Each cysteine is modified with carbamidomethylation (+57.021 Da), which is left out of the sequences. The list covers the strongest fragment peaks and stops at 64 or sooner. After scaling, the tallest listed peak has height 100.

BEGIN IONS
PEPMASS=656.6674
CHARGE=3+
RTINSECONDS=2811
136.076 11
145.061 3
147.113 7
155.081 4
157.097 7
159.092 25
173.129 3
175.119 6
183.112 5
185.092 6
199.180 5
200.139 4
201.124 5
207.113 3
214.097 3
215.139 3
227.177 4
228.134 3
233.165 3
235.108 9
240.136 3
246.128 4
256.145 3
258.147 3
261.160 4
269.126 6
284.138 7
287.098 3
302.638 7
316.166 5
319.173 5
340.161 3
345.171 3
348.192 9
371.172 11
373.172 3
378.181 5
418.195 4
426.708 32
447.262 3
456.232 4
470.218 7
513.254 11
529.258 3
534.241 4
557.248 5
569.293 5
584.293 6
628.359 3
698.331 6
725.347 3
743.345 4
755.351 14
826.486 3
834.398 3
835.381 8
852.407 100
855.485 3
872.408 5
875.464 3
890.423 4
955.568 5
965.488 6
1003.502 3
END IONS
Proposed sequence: SPWWVSFLIPGNAGHGSR [99%]
Elemental formula: C92H130N26O23; Precursor error: +0.1 ppm; Bond coverage: 14 of 17; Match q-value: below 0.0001; Precursor neutral mass: 1966.980 Da
What each peak is: 852.407 [y9] | 426.708 [y9(2+)] | 159.092 [Imm-W] | 755.351 [y8] | 371.172 [b3] | 513.254 [y5] | 348.192 [internal SFL] | 235.108 [internal SF] | 835.381 [y9-NH3] | 157.097 [a2] | 284.138 [y6-NH3(2+)] | 470.218 [internal PWW] | 584.293 [y6] | 698.331 [y7] | 269.126 [internal PGN] | 965.488 [y10] | 175.119 [y1] | 185.092 [b2] | 557.248 [b4] | 319.173 [y3] | 199.180 [internal LI-CO] | 378.181 [y8(2+)] | 872.408 [b7-H2O] | 227.177 [internal LI] | 155.081 [internal PG] | 418.195 [y9-NH3(2+)] | 534.241 [internal PGNAGH] | 261.160 [internal FL] | 890.423 [b7] | 743.345 [b6] | 456.232 [y4] | 725.347 [b6-H2O] | 529.258 [a4] | 233.165 [internal FL-CO] | 145.061 [internal GS] | 447.262 [internal VSFL] | 207.113 [internal SF-CO] | 834.398 [y9-H2O] | 1003.502 [b8] | 340.161 [internal PGNA]

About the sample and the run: The analysed material came from Echinococcus multilocularis. The sample: material: metacestode vesicle tissue; method: nanoLC C18, Q Exactive, data-dependent label-free. The peptides come from proteins digested with trypsin. Fragmentation: HCD.